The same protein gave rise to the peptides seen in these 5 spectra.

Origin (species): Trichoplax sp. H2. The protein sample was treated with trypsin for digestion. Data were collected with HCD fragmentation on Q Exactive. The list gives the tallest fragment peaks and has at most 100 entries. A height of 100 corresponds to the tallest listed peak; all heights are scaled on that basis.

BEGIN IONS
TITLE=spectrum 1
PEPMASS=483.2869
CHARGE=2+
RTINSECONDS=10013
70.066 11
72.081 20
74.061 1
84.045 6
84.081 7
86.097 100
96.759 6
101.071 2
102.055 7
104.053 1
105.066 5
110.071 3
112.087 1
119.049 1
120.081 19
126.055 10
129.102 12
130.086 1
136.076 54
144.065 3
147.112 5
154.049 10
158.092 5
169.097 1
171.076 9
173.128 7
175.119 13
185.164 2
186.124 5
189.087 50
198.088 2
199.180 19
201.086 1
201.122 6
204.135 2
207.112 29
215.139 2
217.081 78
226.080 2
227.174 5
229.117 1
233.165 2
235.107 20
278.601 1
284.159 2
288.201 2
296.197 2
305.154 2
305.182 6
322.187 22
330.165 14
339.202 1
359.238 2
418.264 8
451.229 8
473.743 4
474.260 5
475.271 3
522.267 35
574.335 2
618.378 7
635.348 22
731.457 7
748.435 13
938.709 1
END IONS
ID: YAISIITGK (99%)
Interpreted peaks: [(74.061, "imm(T)"), (84.081, "imm(K-17)"), (86.097, "imm(L/I)"), (129.102, "y1-18"), (130.086, "y1-17"), (136.076, "imm(Y)"), (147.112, "y1"), (186.124, "y2-18"), (201.122, "y4-17^2"), (204.135, "y2"), (207.112, "a2"), (235.107, "b2"), (305.182, "y3"), (418.264, "y4"), (618.378, "y6"), (731.457, "y7")]
Probable co-eluting peptide: SELLAEFR/2 at m/z 482.76, with y1 175.119, b2 217.081, y2 322.187, b3 330.165, y3 451.229, y4 522.267, y5 635.348, y6 748.435

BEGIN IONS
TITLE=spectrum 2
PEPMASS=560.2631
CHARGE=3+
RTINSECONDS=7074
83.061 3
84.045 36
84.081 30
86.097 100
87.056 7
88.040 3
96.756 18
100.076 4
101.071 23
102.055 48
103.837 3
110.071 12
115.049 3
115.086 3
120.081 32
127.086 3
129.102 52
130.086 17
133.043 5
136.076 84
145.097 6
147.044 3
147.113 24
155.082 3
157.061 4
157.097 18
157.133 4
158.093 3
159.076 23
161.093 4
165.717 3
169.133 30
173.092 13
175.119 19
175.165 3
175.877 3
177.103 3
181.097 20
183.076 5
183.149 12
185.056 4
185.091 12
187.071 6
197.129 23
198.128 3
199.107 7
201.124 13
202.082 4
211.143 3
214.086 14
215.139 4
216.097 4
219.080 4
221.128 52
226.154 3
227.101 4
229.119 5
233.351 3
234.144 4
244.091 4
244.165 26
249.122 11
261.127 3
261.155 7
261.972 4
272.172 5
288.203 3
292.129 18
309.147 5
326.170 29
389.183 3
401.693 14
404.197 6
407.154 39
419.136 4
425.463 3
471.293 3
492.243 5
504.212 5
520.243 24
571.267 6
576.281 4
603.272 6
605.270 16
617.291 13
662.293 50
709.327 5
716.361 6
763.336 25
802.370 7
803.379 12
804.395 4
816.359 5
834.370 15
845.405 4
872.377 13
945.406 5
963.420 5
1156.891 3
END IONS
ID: YQDIPVEATGSNC[+57.0215]PK (99%)
Interpreted peaks: [(84.045, "imm(E-18)"), (84.081, "imm(K-17)"), (86.097, "imm(L/I)"), (87.056, "imm(N)"), (88.040, "imm(D)"), (101.071, "imm(Q)"), (102.055, "imm(E)"), (129.102, "y1-18"), (130.086, "y1-17"), (133.043, "imm(C(cam))"), (136.076, "imm(Y)"), (147.113, "y1"), (226.154, "y2-18"), (244.165, "y2"), (292.129, "b2"), (326.170, "int DIP"), (404.197, "y3"), (407.154, "b3"), (419.136, "int GSNC[+57.0215]"), (492.243, "a4"), (520.243, "b4"), (571.267, "y11-18^2"), (605.270, "y5"), (617.291, "b5"), (662.293, "y6"), (716.361, "b6"), (763.336, "y7"), (816.359, "y8-18"), (834.370, "y8"), (845.405, "b7"), (945.406, "y9-18"), (963.420, "y9")]

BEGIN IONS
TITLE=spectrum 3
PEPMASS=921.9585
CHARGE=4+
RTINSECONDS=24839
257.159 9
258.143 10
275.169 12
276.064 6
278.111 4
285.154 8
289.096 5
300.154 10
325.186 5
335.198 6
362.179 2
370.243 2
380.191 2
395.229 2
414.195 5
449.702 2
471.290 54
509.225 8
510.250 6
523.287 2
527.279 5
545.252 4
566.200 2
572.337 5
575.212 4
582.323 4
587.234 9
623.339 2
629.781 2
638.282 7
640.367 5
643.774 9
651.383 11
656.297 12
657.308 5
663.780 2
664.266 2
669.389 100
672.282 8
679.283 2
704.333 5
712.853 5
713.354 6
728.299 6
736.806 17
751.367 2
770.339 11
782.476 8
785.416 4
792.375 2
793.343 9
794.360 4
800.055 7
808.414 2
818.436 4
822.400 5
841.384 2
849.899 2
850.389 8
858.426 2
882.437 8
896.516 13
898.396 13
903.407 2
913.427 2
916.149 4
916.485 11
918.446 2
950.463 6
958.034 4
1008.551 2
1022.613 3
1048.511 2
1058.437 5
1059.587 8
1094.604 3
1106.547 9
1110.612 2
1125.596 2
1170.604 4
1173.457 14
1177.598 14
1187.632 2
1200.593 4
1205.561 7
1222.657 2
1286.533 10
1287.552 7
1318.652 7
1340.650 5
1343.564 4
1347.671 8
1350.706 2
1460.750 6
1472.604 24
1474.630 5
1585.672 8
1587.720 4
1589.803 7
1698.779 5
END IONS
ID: HIEEFNQC[+57.0215]DLGEIILGNIELC[+57.0215]QYNIPTPVQK (99%)
Interpreted peaks: [(257.159, "y2-18"), (258.143, "y2-17"), (275.169, "y2"), (276.064, "int C[+57.0215]D"), (278.111, "int YN"), (285.154, "int LGN"), (289.096, "int QC[+57.0215]"), (300.154, "int LGE"), (325.186, "int NIP"), (335.198, "y6^2"), (362.179, "b3-18"), (380.191, "b3"), (395.229, "int PTPV"), (414.195, "int GNIE"), (449.702, "b7^2"), (471.290, "y4"), (523.287, "int PTPVQ"), (566.200, "int C[+57.0215]QYN"), (572.337, "y5"), (587.234, "b9^2"), (638.282, "b5-18"), (643.774, "b10^2"), (651.383, "y6-18"), (656.297, "b5"), (663.780, "b11-17^2"), (669.389, "y6"), (672.282, "b11^2"), (728.299, "b12-17^2"), (736.806, "b12^2"), (770.339, "b6"), (782.476, "y7"), (793.343, "b13^2"), (841.384, "b14-17^2"), (849.899, "b14^2"), (896.516, "y8"), (898.396, "b7"), (1048.511, "b18^2"), (1058.437, "b8"), (1059.587, "y9"), (1170.604, "y10-17"), (1173.457, "b9"), (1187.632, "y10"), (1286.533, "b10"), (1343.564, "b11"), (1347.671, "y11"), (1460.750, "y12"), (1472.604, "b12"), (1585.672, "b13"), (1589.803, "y13"), (1698.779, "b14")]

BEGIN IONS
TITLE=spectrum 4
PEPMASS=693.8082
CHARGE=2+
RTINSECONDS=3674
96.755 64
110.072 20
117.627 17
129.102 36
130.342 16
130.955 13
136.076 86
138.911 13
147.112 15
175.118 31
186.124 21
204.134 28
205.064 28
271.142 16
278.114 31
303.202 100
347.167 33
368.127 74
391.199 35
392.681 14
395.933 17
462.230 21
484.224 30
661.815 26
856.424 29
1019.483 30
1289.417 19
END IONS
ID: M[+15.9949]GYYSTAIHGDR (99%)
Interpreted peaks: [(110.072, "imm(H)"), (136.076, "imm(Y)"), (175.118, "y1"), (205.064, "b2"), (347.167, "y3"), (368.127, "b3"), (484.224, "y4"), (856.424, "y8"), (1019.483, "y9")]

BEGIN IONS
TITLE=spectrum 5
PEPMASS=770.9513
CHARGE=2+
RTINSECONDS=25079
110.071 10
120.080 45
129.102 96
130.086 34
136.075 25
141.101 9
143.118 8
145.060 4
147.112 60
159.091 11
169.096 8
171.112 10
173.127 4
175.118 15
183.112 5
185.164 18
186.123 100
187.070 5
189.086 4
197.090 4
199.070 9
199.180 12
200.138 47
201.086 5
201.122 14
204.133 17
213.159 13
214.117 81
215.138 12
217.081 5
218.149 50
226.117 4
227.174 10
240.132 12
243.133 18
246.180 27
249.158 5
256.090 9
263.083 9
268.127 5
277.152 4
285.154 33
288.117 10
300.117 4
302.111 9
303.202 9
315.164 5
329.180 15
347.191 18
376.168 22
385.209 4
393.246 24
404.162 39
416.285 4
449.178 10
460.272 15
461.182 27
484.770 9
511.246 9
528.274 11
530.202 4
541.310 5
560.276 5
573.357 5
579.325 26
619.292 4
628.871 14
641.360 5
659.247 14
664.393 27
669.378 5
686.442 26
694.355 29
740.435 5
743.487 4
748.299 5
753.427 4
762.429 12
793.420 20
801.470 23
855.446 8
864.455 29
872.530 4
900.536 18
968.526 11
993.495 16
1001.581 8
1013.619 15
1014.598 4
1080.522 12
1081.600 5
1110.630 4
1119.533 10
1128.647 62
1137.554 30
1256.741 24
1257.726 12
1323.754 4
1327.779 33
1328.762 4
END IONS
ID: NVAKDLVDLLLEAK (99%)
Interpreted peaks: [(129.102, "y1-18"), (130.086, "y1-17"), (143.118, "int VA-28"), (147.112, "y1"), (171.112, "int VA"), (185.164, "int LV-28"), (186.123, "a2"), (197.090, "b2-17"), (199.180, "int LL-28"), (200.138, "y2-18"), (201.086, "int EA"), (201.122, "y2-17"), (213.159, "int LV"), (214.117, "b2"), (215.138, "int LE-28"), (218.149, "y2"), (227.174, "int LL"), (243.133, "int LE"), (268.127, "b3-17"), (285.154, "b3"), (315.164, "int AKD"), (329.180, "y3-18"), (347.191, "y3"), (460.272, "y4"), (484.770, "b9^2"), (511.246, "b5-17"), (528.274, "b5"), (541.310, "b10^2"), (573.357, "y5"), (628.871, "y11^2"), (641.360, "b6"), (664.393, "y12^2"), (686.442, "y6"), (762.429, "prec-17^2"), (801.470, "y7"), (855.446, "b8"), (900.536, "y8"), (1013.619, "y9"), (1110.630, "y10-18"), (1128.647, "y10"), (1256.741, "y11"), (1323.754, "b12"), (1327.779, "y12")]

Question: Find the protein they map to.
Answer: RNA helicase (TRIADDRAFT_33552, B3SCV4, Trichoplax adhaerens).

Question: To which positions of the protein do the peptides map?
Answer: YQDIPVEATGSNCPK (89-103), HIEEFNQCDLGEIILGNIELCQYNIPTPVQK (104-134), YAISIITGK (135-143), MGYYSTAIHGDR (386-397), NVAKDLVDLLLEAK (473-486).

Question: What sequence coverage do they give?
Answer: Coverage 15% (81/524 residues).